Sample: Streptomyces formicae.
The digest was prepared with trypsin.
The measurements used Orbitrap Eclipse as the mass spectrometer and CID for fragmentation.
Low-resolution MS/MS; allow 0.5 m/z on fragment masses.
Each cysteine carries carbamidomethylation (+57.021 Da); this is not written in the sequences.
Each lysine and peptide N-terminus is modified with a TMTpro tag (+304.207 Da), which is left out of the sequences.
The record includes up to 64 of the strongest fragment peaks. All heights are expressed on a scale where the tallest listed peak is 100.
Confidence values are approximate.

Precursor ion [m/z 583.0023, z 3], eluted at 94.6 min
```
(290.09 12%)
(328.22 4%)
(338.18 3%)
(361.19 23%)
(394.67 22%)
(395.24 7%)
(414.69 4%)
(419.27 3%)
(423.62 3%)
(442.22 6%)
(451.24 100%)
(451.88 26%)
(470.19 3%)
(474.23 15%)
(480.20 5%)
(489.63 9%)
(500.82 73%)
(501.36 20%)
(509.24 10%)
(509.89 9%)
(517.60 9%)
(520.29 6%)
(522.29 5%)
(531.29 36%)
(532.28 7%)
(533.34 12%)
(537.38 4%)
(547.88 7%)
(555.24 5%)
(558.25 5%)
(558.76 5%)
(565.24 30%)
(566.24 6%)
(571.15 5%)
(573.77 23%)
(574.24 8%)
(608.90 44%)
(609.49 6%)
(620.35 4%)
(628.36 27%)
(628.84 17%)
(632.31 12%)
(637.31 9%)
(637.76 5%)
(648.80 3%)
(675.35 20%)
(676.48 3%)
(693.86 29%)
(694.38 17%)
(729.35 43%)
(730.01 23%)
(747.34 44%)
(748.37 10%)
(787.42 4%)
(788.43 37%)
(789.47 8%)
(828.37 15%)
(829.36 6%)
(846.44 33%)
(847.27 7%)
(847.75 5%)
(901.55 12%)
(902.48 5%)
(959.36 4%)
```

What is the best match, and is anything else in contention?
EGLALLVDTGLADR - confident, 99%

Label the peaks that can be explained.
451.24 is b6(2+), 500.82 is b7(2+), 608.90 is b9(2+), 747.34 is y7, 729.35 is b12(2+), 788.43 is b5, 531.29 is y5, 846.44 is y8, 693.86 is b11(2+), 628.36 is b10-18(2+), 361.19 is y3, 675.35 is b4, 828.37 is y8-18, 474.23 is y4, 632.31 is y6, 290.09 is y2, 901.55 is b6, 748.37 is y7+i, 637.31 is b10(2+), 789.47 is b5+i, 847.27 is y8+i, 532.28 is y5+i, 480.20 is y9(2+), 902.48 is b6+i, 423.62 is y8(2+), 676.48 is b4+i

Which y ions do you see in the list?
y2, y3, y4, y5, y6, y7, y8 and y9.

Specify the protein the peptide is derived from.
tRNA nucleotidyltransferase (KY5_4047c, A0A291QC85), residues 236 to 249.